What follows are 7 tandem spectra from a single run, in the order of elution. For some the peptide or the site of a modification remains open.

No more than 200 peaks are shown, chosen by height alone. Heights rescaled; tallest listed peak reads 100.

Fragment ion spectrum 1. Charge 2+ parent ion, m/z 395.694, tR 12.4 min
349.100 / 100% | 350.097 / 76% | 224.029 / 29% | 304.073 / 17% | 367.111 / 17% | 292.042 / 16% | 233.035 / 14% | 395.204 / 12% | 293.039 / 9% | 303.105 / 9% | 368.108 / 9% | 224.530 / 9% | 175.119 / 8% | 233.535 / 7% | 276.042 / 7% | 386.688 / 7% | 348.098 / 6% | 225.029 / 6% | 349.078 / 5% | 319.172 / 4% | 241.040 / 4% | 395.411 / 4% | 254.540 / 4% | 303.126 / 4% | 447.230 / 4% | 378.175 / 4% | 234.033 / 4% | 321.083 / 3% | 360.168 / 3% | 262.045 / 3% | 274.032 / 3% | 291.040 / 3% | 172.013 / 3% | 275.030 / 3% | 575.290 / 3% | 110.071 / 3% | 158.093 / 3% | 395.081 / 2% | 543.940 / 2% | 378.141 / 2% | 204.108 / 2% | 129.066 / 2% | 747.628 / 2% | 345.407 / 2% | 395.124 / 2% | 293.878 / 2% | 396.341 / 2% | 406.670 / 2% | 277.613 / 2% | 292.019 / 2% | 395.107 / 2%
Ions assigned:
| m/z | ion |
|---|---|
| 175.119 | y1 |
| 319.172 | y3 |
| 447.230 | y4 |
| 575.290 | y5 |
| 158.093 | y1-NH3 |
| 386.688 | prec-H2O²⁺ |
Proposed peptide: QSQQGSR (confidence 90%)
Modifications: none | Cleavages seen: 4 of 6 | From protein: Cornulin (CRNN, Q9UBG3)

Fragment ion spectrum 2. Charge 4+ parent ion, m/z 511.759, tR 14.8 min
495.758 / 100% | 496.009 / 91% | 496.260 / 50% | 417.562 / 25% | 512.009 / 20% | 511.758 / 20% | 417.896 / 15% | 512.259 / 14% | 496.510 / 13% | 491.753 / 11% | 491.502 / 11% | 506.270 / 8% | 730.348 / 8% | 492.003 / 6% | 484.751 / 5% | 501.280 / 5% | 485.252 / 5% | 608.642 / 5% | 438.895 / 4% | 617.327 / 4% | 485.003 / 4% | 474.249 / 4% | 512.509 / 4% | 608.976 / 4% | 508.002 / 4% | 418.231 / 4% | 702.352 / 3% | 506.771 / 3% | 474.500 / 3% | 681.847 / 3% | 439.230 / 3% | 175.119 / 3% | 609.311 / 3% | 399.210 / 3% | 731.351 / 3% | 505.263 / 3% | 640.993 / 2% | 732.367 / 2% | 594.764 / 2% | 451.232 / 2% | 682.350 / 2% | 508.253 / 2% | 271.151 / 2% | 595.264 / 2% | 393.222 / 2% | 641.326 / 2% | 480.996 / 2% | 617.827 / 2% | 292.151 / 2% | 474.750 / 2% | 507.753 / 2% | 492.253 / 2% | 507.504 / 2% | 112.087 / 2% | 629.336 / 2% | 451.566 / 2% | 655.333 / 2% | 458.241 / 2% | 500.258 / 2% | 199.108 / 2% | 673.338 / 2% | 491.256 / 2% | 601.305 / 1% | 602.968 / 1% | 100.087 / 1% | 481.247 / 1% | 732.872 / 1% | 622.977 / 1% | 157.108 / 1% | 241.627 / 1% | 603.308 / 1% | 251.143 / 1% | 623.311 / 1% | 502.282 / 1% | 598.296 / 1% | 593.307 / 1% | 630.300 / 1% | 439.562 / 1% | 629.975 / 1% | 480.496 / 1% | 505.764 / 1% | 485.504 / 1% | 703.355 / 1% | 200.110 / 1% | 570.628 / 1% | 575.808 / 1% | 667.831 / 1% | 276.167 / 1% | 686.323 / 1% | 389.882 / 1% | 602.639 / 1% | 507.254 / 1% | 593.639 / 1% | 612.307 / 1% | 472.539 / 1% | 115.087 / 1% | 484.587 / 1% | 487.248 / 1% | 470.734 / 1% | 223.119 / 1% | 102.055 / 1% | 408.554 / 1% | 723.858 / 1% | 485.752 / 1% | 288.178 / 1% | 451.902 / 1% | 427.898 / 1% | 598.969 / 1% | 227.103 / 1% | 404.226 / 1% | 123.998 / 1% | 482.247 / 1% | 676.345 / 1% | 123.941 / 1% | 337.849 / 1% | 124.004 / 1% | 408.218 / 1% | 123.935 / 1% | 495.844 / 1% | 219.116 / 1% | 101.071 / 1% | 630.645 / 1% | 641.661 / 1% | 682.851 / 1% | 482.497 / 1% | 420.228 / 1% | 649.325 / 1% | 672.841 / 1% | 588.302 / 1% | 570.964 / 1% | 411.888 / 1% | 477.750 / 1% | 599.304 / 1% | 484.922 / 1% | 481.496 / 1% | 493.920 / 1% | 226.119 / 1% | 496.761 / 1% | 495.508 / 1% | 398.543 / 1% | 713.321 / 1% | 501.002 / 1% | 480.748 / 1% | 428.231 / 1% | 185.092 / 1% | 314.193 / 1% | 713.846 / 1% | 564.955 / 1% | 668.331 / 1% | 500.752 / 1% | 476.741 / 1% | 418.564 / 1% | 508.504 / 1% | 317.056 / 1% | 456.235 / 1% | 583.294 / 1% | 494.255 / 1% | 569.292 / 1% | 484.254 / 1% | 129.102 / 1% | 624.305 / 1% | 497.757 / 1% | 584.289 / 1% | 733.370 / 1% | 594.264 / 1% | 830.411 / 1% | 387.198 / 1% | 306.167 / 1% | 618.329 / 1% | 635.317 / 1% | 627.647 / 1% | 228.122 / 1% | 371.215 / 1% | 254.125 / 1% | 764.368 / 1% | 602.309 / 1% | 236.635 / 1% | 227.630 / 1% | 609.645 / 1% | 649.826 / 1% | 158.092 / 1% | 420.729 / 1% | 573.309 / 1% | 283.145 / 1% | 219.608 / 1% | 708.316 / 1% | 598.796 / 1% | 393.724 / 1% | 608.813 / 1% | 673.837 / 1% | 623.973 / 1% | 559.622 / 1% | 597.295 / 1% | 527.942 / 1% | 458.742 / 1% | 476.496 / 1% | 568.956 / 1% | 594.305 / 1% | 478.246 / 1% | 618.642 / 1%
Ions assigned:
| m/z | ion |
|---|---|
| 175.119 | y1 |
| 276.167 | y2 |
| 404.226 | y3 |
| 501.280 | y4 |
| 251.143 | y4²⁺ |
| 629.336 | y5 |
| 393.222 | y6²⁺ |
| 506.270 | y8²⁺ |
| 337.849 | y8³⁺ |
| 389.882 | y9³⁺ |
| 438.895 | y10³⁺ |
| 629.975 | y15³⁺ |
| 271.151 | b2 |
| 399.210 | b3 |
| 500.258 | b4 |
| 601.305 | b5 |
| 730.348 | b6 |
| 157.108 | y1-H2O |
| 158.092 | y1-NH3 |
| 387.198 | y3-NH3 |
| 484.254 | y4-NH3 |
| 612.307 | y5-NH3 |
| 306.167 | y5-H2O²⁺ |
| 497.757 | y8-NH3²⁺ |
| 575.808 | y9-NH3²⁺ |
| 649.325 | y10-NH3²⁺ |
| 713.846 | y11-NH3²⁺ |
| 764.368 | y12-NH3²⁺ |
| 254.125 | b2-NH3 |
| 241.627 | b4-H2O²⁺ |
| 583.294 | b5-H2O |
| 292.151 | b5-H2O²⁺ |
| 713.321 | b6-NH3 |
| 371.215 | a3 |
| 573.309 | a5 |
| 702.352 | a6 |
| 495.758 | prec-CH4SO⁴⁺ |
| 507.254 | prec-H2O⁴⁺ |
| 507.504 | prec-NH3⁴⁺ |
| 511.758 | prec⁴⁺ |
| 101.071 | Q immonium |
| 102.055 | E immonium |
| 112.087 | R-NH3 immonium |
| 393.724 | y6²⁺ isotope |
| 439.230 | y10³⁺ isotope |
| 439.562 | y10³⁺ 2nd isotope |
| 496.009 | prec-CH4SO⁴⁺ isotope |
| 496.260 | prec-CH4SO⁴⁺ 2nd isotope |
| 496.510 | prec-CH4SO⁴⁺ 3rd isotope |
| 502.282 | y4 isotope |
| 506.771 | y8²⁺ isotope |
| 507.753 | prec-NH3⁴⁺ isotope |
| 508.002 | prec-NH3⁴⁺ 2nd isotope |
| 508.253 | prec-NH3⁴⁺ 3rd isotope |
| 512.009 | prec⁴⁺ isotope |
| 512.259 | prec⁴⁺ 2nd isotope |
| 512.509 | prec⁴⁺ 3rd isotope |
| 602.309 | b5 isotope |
| 649.826 | y10-NH3²⁺ isotope |
| 703.355 | a6 isotope |
| 731.351 | b6 isotope |
Proposed peptide: RNQTTEM[Oxidation]RPERQPQTR (confidence 90%)
Modifications: oxidation on M7 | Cleavages seen: 14 of 15 | From protein: Cornulin (CRNN, Q9UBG3)

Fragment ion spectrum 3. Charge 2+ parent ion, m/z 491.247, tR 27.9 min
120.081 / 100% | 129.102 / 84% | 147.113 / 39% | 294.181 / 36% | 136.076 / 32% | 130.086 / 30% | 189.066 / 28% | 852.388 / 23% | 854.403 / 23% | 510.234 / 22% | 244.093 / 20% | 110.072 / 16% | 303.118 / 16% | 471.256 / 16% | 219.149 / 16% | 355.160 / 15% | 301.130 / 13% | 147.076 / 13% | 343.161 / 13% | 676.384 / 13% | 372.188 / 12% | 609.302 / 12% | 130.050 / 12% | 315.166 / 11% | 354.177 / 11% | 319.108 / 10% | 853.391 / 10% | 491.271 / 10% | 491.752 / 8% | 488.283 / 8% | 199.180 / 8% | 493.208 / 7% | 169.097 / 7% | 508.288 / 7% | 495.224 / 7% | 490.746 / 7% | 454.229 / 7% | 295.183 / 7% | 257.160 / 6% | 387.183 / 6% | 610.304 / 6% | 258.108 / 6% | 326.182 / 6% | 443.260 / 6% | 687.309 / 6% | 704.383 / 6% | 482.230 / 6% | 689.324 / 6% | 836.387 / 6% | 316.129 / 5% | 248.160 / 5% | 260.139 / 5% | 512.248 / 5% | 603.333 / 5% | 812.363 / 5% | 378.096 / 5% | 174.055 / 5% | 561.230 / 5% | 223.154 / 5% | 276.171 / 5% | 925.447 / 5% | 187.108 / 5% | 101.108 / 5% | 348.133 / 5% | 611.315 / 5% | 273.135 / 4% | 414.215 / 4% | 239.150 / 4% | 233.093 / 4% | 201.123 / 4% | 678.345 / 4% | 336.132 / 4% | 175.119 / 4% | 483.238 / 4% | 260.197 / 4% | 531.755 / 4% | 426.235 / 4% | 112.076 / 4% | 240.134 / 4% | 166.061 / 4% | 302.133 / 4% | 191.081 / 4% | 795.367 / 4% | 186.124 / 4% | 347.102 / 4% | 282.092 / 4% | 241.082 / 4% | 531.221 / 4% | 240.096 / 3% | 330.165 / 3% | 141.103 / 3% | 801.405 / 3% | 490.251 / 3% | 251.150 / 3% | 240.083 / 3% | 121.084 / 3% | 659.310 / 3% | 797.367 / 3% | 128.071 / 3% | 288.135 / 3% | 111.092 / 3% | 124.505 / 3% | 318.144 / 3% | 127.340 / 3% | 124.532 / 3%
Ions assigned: none made
Proposed peptide: not identified

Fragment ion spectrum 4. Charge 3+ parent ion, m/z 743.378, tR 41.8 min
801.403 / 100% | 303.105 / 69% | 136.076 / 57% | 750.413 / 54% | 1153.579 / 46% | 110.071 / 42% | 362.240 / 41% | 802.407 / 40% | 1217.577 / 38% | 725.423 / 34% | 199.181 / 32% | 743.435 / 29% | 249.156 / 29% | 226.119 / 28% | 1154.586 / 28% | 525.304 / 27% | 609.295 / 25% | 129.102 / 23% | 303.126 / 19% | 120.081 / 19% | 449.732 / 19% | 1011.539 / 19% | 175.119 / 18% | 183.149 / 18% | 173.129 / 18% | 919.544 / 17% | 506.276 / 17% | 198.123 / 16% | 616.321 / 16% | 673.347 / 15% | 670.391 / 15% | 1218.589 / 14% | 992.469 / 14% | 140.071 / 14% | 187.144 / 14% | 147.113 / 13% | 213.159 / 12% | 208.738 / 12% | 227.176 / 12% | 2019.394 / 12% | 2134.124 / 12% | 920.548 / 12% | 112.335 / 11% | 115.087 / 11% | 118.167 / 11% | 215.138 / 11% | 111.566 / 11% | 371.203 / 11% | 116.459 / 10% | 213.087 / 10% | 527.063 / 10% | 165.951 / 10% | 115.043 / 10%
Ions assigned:
| m/z | ion |
|---|---|
| 175.119 | y1 |
| 506.276 | y4 |
| 992.469 | y8 |
| 1217.577 | y10 |
| 609.295 | y10²⁺ |
| 616.321 | b6 |
| 673.347 | b7 |
| 801.403 | b8 |
| 449.732 | b9²⁺ |
| 1011.539 | b10 |
| 670.391 | y6-CH4SO |
| 1153.579 | y10-CH4SO |
| 802.407 | b8 isotope |
| 1154.586 | y10-CH4SO isotope |
| 1218.589 | y10 isotope |
Proposed peptide: RAM[Oxidation]AGLGQPLPQEELDAM[Oxidation]IR (confidence 90%)
Modifications: oxidation on M3 and oxidation on M18 | Cleavages seen: 8 of 19 | From protein: Calmodulin-like protein 5 (CALML5, Q9NZT1)

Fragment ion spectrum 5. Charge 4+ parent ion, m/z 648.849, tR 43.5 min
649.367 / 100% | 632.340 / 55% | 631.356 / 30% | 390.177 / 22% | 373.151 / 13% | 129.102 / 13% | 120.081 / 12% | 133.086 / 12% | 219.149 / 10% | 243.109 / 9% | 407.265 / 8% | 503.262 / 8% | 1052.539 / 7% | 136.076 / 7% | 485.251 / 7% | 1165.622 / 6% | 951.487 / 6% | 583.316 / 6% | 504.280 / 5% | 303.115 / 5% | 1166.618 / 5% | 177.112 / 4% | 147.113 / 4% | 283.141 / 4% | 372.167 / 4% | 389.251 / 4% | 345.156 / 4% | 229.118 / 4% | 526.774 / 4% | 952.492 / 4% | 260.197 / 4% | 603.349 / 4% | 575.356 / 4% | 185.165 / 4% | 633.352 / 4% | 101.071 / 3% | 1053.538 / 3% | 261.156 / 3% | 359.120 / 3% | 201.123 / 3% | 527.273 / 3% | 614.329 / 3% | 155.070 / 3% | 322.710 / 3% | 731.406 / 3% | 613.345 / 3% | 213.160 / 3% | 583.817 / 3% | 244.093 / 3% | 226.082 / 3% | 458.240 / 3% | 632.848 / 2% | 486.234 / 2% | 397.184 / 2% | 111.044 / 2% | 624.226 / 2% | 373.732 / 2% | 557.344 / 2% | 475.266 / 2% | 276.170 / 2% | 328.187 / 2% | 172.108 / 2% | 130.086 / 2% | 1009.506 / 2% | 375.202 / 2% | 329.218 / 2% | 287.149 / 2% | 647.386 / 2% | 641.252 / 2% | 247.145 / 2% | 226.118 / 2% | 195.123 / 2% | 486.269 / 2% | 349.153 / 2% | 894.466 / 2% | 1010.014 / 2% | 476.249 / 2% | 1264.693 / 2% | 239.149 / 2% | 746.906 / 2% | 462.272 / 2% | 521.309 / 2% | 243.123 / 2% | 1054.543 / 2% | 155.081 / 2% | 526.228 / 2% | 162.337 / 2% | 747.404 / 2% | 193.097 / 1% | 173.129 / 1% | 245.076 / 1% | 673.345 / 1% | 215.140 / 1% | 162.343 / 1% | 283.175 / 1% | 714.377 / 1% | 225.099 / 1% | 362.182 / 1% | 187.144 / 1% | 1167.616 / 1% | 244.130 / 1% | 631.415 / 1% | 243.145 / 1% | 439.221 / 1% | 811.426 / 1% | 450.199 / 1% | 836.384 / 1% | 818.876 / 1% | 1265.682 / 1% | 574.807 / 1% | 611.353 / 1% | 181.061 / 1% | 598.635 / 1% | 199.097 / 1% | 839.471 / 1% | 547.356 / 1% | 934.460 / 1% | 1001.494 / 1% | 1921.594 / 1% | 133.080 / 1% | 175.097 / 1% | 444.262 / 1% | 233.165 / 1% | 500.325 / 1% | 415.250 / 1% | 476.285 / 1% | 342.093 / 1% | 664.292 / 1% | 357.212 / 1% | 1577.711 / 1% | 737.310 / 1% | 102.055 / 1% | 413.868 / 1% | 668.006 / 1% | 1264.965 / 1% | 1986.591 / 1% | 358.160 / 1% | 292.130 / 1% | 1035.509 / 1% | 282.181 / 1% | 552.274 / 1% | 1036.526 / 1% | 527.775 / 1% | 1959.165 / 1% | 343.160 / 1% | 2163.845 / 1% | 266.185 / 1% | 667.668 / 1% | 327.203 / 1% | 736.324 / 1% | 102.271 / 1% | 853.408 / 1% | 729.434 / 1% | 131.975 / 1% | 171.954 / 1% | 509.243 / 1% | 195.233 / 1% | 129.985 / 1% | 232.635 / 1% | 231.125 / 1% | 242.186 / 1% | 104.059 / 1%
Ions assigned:
| m/z | ion |
|---|---|
| 147.113 | y1 |
| 261.156 | y2 |
| 389.251 | y3 |
| 504.280 | y4 |
| 603.349 | y5 |
| 731.406 | y6 |
| 894.466 | y7 |
| 951.487 | y8 |
| 476.249 | y8²⁺ |
| 1052.539 | y9 |
| 526.774 | y9²⁺ |
| 1165.622 | y10 |
| 583.316 | y10²⁺ |
| 1264.693 | y11 |
| 746.906 | y13²⁺ |
| 811.426 | y14²⁺ |
| 1009.506 | y18²⁺ |
| 673.345 | y18³⁺ |
| 247.145 | b2 |
| 462.272 | b4 |
| 575.356 | b5 |
| 729.434 | b7 |
| 486.269 | b9²⁺ |
| 714.377 | b13²⁺ |
| 129.102 | y1-H2O |
| 130.086 | y1-NH3 |
| 243.145 | y2-H2O |
| 244.130 | y2-NH3 |
| 439.221 | y7-NH3²⁺ |
| 934.460 | y8-NH3 |
| 1035.509 | y9-NH3 |
| 574.807 | y10-NH3²⁺ |
| 444.262 | b4-H2O |
| 557.344 | b5-H2O |
| 839.471 | b8-H2O |
| 219.149 | a2 |
| 283.141 | PGQ internal |
| 328.187 | DLV internal |
| 329.218 | KSL internal |
| 343.160 | QVD internal |
| 349.153 | GYQ internal |
| 358.160 | EDL internal |
| 359.120 | NED internal |
| 397.184 | PGQN internal |
| 450.199 | TGYQ internal |
| 476.285 | FKSL internal |
| 526.228 | PGQNE internal |
| 641.252 | PGQNED internal |
| 101.071 | Q immonium |
| 102.055 | E immonium |
| 120.081 | F immonium |
| 136.076 | Y immonium |
| 527.273 | y9²⁺ isotope |
| 527.775 | y9²⁺ 2nd isotope |
| 583.817 | y10²⁺ isotope |
| 747.404 | y13²⁺ isotope |
| 952.492 | y8 isotope |
| 1010.014 | y18²⁺ isotope |
| 1053.538 | y9 isotope |
| 1054.543 | y9 2nd isotope |
| 1166.618 | y10 isotope |
| 1167.616 | y10 2nd isotope |
Proposed peptide: VFKSLPGQNEDLVLTGYQVDKNK (confidence 99%)
Modifications: none | Cleavages seen: 17 of 22 | From protein: Cystatin-A (CSTA, P01040)

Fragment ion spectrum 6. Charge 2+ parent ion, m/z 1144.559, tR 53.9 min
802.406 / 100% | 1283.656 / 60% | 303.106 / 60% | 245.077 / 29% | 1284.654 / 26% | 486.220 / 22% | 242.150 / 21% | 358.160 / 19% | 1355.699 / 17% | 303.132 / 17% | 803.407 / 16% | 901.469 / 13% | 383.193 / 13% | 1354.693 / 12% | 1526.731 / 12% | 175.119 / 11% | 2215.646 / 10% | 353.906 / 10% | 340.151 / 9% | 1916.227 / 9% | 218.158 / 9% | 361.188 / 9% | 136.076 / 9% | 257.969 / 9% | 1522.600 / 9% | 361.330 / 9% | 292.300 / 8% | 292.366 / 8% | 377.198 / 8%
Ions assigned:
| m/z | ion |
|---|---|
| 175.119 | y1 |
| 802.406 | y8 |
| 901.469 | y9 |
| 1283.656 | y13 |
| 1354.693 | y14 |
| 1526.731 | y16 |
| 245.077 | b2 |
| 358.160 | b3 |
| 486.220 | b4 |
| 340.151 | b3-H2O |
| 242.150 | LQ internal |
| 383.193 | PGEV internal |
| 136.076 | Y immonium |
| 803.407 | y8 isotope |
| 1284.654 | y13 isotope |
| 1355.699 | y14 isotope |
Proposed peptide: DELQLYGDAPGEVVPSGESGLR (confidence 90%)
Modifications: none | Cleavages seen: 9 of 21 | From protein: Transmembrane protein 40 (TMEM40, Q8WWA1)

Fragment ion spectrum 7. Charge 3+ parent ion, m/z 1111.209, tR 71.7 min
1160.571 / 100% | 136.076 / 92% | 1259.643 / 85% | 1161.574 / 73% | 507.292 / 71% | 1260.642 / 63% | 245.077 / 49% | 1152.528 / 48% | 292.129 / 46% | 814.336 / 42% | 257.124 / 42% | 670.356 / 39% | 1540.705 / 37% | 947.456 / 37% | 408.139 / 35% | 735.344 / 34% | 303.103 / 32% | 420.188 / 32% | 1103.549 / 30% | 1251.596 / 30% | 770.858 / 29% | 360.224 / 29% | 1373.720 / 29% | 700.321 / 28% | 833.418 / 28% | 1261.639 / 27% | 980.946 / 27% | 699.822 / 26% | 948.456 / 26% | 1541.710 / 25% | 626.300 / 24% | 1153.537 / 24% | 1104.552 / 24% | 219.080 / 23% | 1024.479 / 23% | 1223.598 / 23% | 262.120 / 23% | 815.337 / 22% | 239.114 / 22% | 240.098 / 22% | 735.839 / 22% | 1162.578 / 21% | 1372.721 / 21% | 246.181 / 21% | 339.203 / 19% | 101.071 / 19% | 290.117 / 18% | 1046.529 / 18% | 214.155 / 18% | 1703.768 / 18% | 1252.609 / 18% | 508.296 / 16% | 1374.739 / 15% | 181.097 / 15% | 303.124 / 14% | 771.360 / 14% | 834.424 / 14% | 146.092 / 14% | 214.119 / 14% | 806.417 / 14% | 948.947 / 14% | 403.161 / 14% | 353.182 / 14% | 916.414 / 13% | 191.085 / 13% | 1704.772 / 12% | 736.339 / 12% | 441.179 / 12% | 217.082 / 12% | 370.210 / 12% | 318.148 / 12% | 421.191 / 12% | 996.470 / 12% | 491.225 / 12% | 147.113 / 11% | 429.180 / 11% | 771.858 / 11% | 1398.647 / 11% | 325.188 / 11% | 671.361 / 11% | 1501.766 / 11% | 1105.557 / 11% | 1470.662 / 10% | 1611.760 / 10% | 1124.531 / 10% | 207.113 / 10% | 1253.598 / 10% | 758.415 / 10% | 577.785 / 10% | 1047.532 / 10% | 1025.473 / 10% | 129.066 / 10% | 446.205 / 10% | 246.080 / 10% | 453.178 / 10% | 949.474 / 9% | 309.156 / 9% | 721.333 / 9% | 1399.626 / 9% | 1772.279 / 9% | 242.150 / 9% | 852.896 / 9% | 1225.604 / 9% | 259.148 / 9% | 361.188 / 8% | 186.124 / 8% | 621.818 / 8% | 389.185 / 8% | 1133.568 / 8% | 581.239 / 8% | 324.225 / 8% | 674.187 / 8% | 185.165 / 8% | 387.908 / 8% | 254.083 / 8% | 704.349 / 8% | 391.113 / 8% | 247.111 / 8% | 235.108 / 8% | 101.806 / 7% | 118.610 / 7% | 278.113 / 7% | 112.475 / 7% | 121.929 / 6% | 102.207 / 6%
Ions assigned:
| m/z | ion |
|---|---|
| 147.113 | y1 |
| 246.181 | y2 |
| 360.224 | y3 |
| 507.292 | y4 |
| 670.356 | y5 |
| 833.418 | y6 |
| 947.456 | y7 |
| 1046.529 | y8 |
| 1103.549 | y9 |
| 1160.571 | y10 |
| 1259.643 | y11 |
| 1372.721 | y12 |
| 245.077 | b2 |
| 408.139 | b3 |
| 814.336 | b6 |
| 1024.479 | b8 |
| 1152.528 | b9 |
| 1251.596 | b10 |
| 626.300 | b10²⁺ |
| 1398.647 | b11 |
| 699.822 | b11²⁺ |
| 735.344 | b12²⁺ |
| 1540.705 | b13 |
| 770.858 | b13²⁺ |
| 1703.768 | b14 |
| 916.414 | b15²⁺ |
| 621.818 | y11-NH3²⁺ |
| 806.417 | y14-NH3²⁺ |
| 217.082 | a2 |
| 1124.531 | a9 |
| 1223.598 | a10 |
| 186.124 | VN-CO internal |
| 191.085 | M[Oxidation]A-CO internal |
| 207.113 | AY-CO internal |
| 214.119 | VN internal |
| 214.155 | LQ-CO internal |
| 219.080 | M[Oxidation]A internal |
| 235.108 | AY internal |
| 242.150 | LQ internal |
| 247.111 | VM[Oxidation] internal |
| 257.124 | QQ internal |
| 262.120 | FN internal |
| 278.113 | NY internal |
| 290.117 | M[Oxidation]AA internal |
| 292.129 | YQ internal |
| 318.148 | VM[Oxidation]A internal |
| 339.203 | PLQ internal |
| 361.188 | FNV internal |
| 370.210 | QQI internal |
| 389.185 | VM[Oxidation]AA internal |
| 420.188 | YQQ internal |
| 441.179 | NYY internal |
| 446.205 | QVM[Oxidation]A internal |
| 453.178 | M[Oxidation]AAY internal |
| 491.225 | AYQQ internal |
| 101.071 | Q immonium |
| 136.076 | Y immonium |
| 246.080 | b2 isotope |
| 421.191 | YQQ internal isotope |
| 508.296 | y4 isotope |
| 671.361 | y5 isotope |
| 700.321 | b11²⁺ isotope |
| 735.839 | b12²⁺ isotope |
| 736.339 | b12²⁺ 2nd isotope |
| 771.360 | b13²⁺ isotope |
| 771.858 | b13²⁺ 2nd isotope |
| 815.337 | b6 isotope |
| 834.424 | y6 isotope |
| 948.456 | y7 isotope |
| 1047.532 | y8 isotope |
| 1104.552 | y9 isotope |
| 1105.557 | y9 2nd isotope |
| 1153.537 | b9 isotope |
| 1161.574 | y10 isotope |
| 1162.578 | y10 2nd isotope |
| 1252.609 | b10 isotope |
| 1260.642 | y11 isotope |
| 1261.639 | y11 2nd isotope |
| 1373.720 | y12 isotope |
| 1541.710 | b13 isotope |
| 1704.772 | b14 isotope |
Proposed peptide: DEYYSRPLQVM[Oxidation]AAYQQIVGGVNYYFNVK (confidence 99%)
Modifications: oxidation on M11 | Cleavages seen: 23 of 27 | From protein: Cystatin-D (CST5, P28325)

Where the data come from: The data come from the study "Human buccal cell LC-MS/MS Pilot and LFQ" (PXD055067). The sample was prepared from Homo sapiens. Conditions of this sample: material: buccal epithelial cells; clinical group: healthy control. Proteins were cut into peptides with trypsin. The spectra come from Q Exactive HF-X, and fragmentation was by HCD.